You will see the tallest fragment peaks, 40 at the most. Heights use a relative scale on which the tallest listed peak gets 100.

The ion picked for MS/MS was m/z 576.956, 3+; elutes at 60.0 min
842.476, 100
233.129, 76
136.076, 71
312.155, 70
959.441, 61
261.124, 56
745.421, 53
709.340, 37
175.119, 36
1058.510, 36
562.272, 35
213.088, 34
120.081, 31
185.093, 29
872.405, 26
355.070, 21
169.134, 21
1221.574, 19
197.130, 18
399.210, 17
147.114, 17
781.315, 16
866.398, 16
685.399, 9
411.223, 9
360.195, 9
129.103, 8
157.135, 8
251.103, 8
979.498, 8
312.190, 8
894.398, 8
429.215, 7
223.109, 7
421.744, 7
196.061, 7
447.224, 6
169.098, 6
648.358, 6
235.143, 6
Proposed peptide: DPVVPYVSYFYSHR
Reliability: 99%
Other contenders: none
Modifications: none | Matched intensity: 70% | Cleavages seen: 11 of 13 | From protein: Carnitine O-acetyltransferase, mitochondrial (SMACR_01845, A0A8S9A5W8) | Species: Sordaria macrospora | Precursor neutral mass: 1727.846 Da | Order not shown by the fragments: D1-P2, S12-H13
Ions assigned:
842.476, 100 [?]
233.129, 76 [internal PY-28]
136.076, 71 [Y immonium]
312.155, 70 [b3]
959.441, 61 [y7]
261.124, 56 [internal PY]
745.421, 53 [?]
709.340, 37 [y5]
175.119, 36 [y1]
1058.510, 36 [y8]
562.272, 35 [y4]
213.088, 34 [b2]
120.081, 31 [F immonium]
185.093, 29 [a2]
872.405, 26 [y6]
355.070, 21 [?]
169.134, 21 [internal PV-28]
1221.574, 19 [y9]
197.130, 18 [internal PV]
399.210, 17 [y3]
147.114, 17 [?]
781.315, 16 [?]
866.398, 16 [?]
685.399, 9 [?]
411.223, 9 [b4]
360.195, 9 [internal VPY]
129.103, 8 [?]
157.135, 8 [?]
251.103, 8 [internal SY]
979.498, 8 [?]
312.190, 8 [?]
894.398, 8 [?]
429.215, 7 [?]
223.109, 7 [internal SY-28]
421.744, 7 [?]
196.061, 7 [?]
447.224, 6 [internal PYVS]
169.098, 6 [?]
648.358, 6 [?]
235.143, 6 [?]

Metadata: Sample source (organism): Sordaria macrospora. Mycelium (liquid SWG, 4 days) or ascospores (solid SWG, 9-12 days) ground in liquid nitrogen, lysed; 12% SDS-PAGE lanes cut into 6 slices, in-gel digestion, C18 STAGE tips; nanoLC C18 on Q Exactive HF, data-dependent top-10 HCD. The enzyme used for digestion was trypsin. Mass spectrometer Q Exactive HF, fragmentation HCD.